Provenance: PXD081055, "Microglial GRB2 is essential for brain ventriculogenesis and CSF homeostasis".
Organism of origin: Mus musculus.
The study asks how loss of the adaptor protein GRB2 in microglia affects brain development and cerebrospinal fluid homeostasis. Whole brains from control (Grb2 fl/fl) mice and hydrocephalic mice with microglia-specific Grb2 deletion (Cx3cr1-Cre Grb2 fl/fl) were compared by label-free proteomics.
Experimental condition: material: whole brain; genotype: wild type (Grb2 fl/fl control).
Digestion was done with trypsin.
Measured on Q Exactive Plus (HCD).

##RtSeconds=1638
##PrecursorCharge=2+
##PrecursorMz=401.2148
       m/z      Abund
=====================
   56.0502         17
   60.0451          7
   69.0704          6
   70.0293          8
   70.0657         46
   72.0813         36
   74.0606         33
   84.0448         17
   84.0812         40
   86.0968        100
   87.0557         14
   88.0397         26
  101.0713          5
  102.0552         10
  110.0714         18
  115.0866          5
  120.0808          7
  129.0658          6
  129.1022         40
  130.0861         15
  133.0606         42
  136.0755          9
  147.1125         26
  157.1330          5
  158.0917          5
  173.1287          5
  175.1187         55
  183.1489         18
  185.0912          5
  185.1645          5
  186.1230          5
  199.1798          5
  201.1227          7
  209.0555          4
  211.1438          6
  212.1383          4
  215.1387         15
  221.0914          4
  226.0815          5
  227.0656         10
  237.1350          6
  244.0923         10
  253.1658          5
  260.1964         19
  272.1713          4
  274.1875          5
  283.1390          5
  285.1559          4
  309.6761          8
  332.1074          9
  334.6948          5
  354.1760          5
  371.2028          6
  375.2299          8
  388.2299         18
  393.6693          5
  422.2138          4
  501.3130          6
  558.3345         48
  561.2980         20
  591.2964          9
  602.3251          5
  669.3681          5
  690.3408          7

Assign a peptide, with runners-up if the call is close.
1) DQGINVR (firm, 99%)

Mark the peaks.
Imm-V	72.08
Imm-Q-NH3	84.04
Imm-L/I	86.10
Imm-N	87.06
a1	88.04
Imm-Q	101.07
y1-NH3	158.09
y1	175.12
b2-H2O	226.08
b2-NH3	227.07
b2	244.09
y2	274.19
GIN internal	285.16
y3-NH3	371.20
y3	388.23
y4	501.31
y5	558.33
y6-NH3	669.37

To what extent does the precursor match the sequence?
Computed m/z 401.2143, giving +1.2 ppm error.

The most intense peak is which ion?
The ion at m/z 86.0968 is Imm-L/I, corresponding to the immonium ion of leucine or isoleucine.

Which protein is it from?
Epsin-2 (Epn2, Q8CHU3), residues 118 to 124.

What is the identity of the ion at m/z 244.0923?
m/z 244.0923: b2, the first 2 residues (DQ), charge 1+.